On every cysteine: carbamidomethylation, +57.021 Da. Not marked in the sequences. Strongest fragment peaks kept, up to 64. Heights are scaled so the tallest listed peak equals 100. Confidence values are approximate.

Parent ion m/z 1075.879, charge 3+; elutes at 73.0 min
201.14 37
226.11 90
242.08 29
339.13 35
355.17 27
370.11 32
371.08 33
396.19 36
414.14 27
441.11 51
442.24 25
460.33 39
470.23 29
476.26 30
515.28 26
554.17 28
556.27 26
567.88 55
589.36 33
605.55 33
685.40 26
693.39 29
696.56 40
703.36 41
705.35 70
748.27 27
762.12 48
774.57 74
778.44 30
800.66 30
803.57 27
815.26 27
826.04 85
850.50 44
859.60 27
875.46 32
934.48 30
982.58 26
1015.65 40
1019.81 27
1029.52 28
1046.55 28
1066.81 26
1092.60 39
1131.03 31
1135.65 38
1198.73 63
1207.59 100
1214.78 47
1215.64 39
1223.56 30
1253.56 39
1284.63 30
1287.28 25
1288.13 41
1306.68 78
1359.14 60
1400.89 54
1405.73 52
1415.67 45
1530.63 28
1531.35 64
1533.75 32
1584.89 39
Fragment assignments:
y2 +AK(+8.01): 226.11
y4 +YA: 460.33
y5 +E: 589.36
y6 +N: 703.36
y7 +F: 850.50
y9 +EI: 1092.60
y10 +D: 1207.59
y11 +V: 1306.68
y12 +V: 1405.73
y13 +Q: 1533.75
y19²⁺: 1131.03
y22²⁺ +GAG: 1223.56
y25²⁺ +GTL: 1359.14
y26²⁺ +L: 1415.67
y29²⁺ +LPQ: 1584.89
b4: 396.19
y6-H2O: 685.40
Matches:
1) GLPQLGTLGAGNHYAEIQVVDEIFNEYAAK(+8.01) (very strong, 99%)
Calculated mass: 3224.6233 Da
Explained intensity: 32%
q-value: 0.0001
Source protein: RNA-splicing ligase RtcB homolog (RTCB, Q9Y3I0)
Location: 215-244
Protein's organism: Homo sapiens
Residues the ladder does not order: L2-Q4, G6-L8, G9-G11, N12-I17, E22-I23, Y27-A28, A29-K30

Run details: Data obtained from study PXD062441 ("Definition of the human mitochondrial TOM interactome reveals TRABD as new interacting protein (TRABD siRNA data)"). The sample material stems from Homo sapiens. Cleavage enzyme: trypsin. Acquired on Orbitrap Ascend with HCD. Fragment m/z values are accurate only to about 0.5.